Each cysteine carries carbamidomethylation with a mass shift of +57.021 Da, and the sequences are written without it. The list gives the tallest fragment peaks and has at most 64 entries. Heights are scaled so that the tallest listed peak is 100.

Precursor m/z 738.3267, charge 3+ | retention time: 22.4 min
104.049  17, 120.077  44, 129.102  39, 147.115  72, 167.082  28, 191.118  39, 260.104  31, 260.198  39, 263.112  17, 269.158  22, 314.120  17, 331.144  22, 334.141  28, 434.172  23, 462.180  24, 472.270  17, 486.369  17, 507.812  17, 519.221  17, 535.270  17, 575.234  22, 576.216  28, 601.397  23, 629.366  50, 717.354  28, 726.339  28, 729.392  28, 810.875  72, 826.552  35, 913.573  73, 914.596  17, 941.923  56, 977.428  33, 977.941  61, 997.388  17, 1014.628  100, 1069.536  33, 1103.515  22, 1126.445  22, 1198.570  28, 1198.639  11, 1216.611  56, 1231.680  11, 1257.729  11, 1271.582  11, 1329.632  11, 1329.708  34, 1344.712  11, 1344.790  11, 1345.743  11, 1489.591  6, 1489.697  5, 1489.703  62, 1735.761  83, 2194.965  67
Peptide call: QMAFDMGYAESQKAEQEHI - confident
Mods: none
Elemental formula: C94H141N25O33S2
Calculated monoisotopic mass: 2211.9565 Da
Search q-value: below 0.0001
Observed mass: 2211.958 Da
Assignments:
260.104	b2
269.158	y2
314.120	b3-NH3
331.144	b3
334.141	int(AFD)
535.270	y9^2+
575.234	b5-H2O
576.216	b5-NH3
726.339	y6
810.875	y14^2+
941.923	y16^2+
977.428	y17^2+
997.388	b9-H2O
1069.536	y9
1126.445	b10-H2O
1198.570	y10
1489.697	y13
1735.761	y15
Further peaks fit a co-eluting peptide: MSGWTSPKDIILK (2+), giving y1 147.115, y2 260.198, b4 462.180, y4 486.369, y5 601.397, y8 913.573, b10 1103.515, b11 1216.611, y11 1257.729

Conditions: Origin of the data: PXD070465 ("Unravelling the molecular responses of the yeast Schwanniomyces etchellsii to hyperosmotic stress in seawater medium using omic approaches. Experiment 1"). The proteins underwent trypsin digestion. The peptides were measured on TripleTOF 6600+.